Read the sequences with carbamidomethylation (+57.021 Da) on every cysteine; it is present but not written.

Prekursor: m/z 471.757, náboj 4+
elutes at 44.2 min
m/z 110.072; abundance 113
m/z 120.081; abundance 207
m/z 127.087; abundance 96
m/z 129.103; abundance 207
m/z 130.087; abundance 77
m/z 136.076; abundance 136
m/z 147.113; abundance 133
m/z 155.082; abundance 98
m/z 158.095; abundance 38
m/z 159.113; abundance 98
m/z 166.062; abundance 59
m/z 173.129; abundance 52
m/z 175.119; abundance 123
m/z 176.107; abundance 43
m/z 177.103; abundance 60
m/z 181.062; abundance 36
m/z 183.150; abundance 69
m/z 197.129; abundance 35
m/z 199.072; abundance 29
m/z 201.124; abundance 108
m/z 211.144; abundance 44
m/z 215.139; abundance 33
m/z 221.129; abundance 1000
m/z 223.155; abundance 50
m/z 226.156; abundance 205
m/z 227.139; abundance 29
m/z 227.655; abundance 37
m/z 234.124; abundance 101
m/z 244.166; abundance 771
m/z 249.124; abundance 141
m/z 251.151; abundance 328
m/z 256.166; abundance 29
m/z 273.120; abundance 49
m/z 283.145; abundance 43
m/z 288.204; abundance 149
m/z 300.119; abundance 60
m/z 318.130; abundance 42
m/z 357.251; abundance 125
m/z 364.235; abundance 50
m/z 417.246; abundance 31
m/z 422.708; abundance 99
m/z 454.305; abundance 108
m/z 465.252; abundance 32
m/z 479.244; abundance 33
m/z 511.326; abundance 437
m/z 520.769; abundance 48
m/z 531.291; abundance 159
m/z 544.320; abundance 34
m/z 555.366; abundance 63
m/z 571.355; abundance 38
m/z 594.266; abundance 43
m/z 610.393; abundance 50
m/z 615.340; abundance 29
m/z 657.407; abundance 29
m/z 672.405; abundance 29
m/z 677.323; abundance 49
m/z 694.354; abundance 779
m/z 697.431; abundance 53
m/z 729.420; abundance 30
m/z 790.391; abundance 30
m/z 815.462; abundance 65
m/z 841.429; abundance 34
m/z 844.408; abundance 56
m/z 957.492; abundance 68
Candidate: LHINHNN(deam)LTESVGPLPK (confidence 50%) or LHINHN(deam)NLTESVGPLPK (confidence 40%) or LHIN(deam)HNNLTESVGPLPK (confidence 5%)
These differ only in where the modification sits.
Protein: Lumican (LUM, P51884); Residues: 121-137; Protein's organism: Homo sapiens
Marked peaks for the leading candidate: 244.166: y2; 511.326: y5; 251.151: b2; 129.103: y1-18; 226.156: y2-18; 147.113: y1; 357.251: y3; 110.072: H immonium; 454.305: y4; 422.708: b7(2+); 130.087: y1-17; 957.492: b8; 300.119: internal-TES-18; 844.408: b7; 697.431: y7; 364.235: b3; 223.155: a2; 610.393: y6; 520.769: b9-18(2+); 318.130: internal-TES; 227.655: y4(2+); 615.340: b5; 256.166: y5(2+); 227.139: y2-17

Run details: Species: Homo sapiens. Protease: trypsin. The method of fragmentation was HCD.